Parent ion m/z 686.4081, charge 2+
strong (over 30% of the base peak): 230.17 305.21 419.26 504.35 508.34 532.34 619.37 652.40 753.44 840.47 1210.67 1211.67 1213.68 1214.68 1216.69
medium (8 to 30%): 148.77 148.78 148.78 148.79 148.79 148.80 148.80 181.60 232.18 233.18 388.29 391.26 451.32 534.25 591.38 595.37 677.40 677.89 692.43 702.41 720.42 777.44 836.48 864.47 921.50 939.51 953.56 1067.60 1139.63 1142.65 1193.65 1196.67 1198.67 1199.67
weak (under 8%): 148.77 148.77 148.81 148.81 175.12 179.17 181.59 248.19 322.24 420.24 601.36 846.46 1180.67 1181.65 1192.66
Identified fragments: 305.21 whole tag, 391.26 a1, 419.26 b1, 451.32 y1, 504.35 a2, 508.34 y2, 532.34 b2, 591.38 a3, 595.37 y3, 601.36 b3-H2O, 619.37 b3, 652.40 y4, 677.40 parent-H2O(2+), 677.89 parent-NH3(2+), 692.43 a4, 702.41 b4-H2O, 720.42 b4, 753.44 y5, 777.44 b5, 836.48 a6, 840.47 y6, 846.46 b6-H2O, 864.47 b6, 921.50 b7, 953.56 y7
Sequence: (tmtpro)-NLSTGSGK(tmtpro) (confidence 0.99)
Mods: a TMTpro tag on the N-terminus and a TMTpro tag on K8
Chemical formula: C46[13C]14H104N12[15N]4O19
Theoretical neutral mass: 1370.8015 Da
Share of listed intensity explained: 50%
From protein: Glycine N-acyltransferase (Glyat, Q91XE0)
Residues: 152-159
Organism: Mus musculus
Order not fixed by the main ion series: none

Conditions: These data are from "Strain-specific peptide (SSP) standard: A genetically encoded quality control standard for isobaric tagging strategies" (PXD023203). The specimen is from Mus musculus. Protein cleavage by trypsin. Acquisition details: instrument Orbitrap Eclipse, fragmentation HCD.